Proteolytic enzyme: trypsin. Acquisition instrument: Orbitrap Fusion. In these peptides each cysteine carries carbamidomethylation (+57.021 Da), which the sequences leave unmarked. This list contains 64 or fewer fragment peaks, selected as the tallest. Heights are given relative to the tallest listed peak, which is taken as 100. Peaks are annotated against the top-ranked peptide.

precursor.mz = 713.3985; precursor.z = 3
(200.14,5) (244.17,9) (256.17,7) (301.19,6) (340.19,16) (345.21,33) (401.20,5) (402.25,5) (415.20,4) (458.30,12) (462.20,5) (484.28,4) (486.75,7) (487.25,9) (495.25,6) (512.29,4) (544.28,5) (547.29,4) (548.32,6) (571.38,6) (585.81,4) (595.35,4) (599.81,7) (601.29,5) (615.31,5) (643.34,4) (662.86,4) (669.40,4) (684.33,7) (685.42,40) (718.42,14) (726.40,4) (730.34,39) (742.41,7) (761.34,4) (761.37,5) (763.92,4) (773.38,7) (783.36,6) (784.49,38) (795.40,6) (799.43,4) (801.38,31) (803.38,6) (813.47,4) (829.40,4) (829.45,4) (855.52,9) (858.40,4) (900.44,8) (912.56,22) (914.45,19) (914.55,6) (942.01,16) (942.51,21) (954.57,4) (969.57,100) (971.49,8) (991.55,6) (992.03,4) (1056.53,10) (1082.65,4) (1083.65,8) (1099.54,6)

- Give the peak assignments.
  - 244.17: y2
- 345.21: y3
- 458.30: y4
- 571.38: y5
- 685.42: y6
- 784.49: y7
- 855.52: y8
- 912.56: y9
- 969.57: y10
- 1082.65: y11
- 942.01: y19^2
- 991.55: y20^2
- 256.17: b3
- 595.35: b6
- 742.41: b7
- 799.43: b8
- 1056.53: b11
- 763.92: y16-17^2
- 340.19: int PIE
- 487.25: int PIEF
- 544.28: int PIEFG
- 615.31: int PIEFGA
- 942.51: y19^2+i

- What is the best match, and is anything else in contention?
  GVVPIEFGADALGGAVNLITPK
Chance of being right: 0.99
Other possibilities: none in contention

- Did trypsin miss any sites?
  There are none.

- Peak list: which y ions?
  y2, y3, y4, y5, y6, y7, y8, y9, y10, y11, y19 and y20.